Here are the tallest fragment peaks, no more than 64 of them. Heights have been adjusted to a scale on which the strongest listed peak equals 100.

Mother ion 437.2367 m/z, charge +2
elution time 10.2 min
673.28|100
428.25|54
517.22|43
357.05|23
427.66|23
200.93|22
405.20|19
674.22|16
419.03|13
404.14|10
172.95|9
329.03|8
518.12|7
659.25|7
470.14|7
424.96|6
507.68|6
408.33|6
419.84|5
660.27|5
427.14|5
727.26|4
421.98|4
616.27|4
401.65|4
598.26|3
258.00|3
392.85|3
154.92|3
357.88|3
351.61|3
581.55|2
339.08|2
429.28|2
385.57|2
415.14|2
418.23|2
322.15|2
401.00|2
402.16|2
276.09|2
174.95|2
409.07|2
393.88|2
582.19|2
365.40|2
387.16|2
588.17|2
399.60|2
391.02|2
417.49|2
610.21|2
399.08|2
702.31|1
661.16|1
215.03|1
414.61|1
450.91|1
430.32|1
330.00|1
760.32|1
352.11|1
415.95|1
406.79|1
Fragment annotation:
276.09  y2
404.14  y3
517.22  y4
616.27  y5
673.28  y6
401.65  y7^2
200.93  b2
357.05  b4
470.14  b5
727.26  b7
339.08  b4-H2O
172.95  a2
428.25  precursor-H2O^2
357.88  b4 iso1
518.12  y4 iso1
674.22  y6 iso1
Leading candidate: AEGVIQEK [0.99]
Formula: C37H64N10O14; Monoisotopic mass: 872.4603 Da; Cleavages seen: 7 of 7; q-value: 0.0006; Stretches of unproven order: none

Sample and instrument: Sample conditions: organism: Homo sapiens; material: blood serum; extract: polymeric IgA1 fraction. Digestion: trypsin. Instrument for these spectra: LTQ Orbitrap Velos. Fragments were measured at unit resolution, so match them within 0.5 m/z.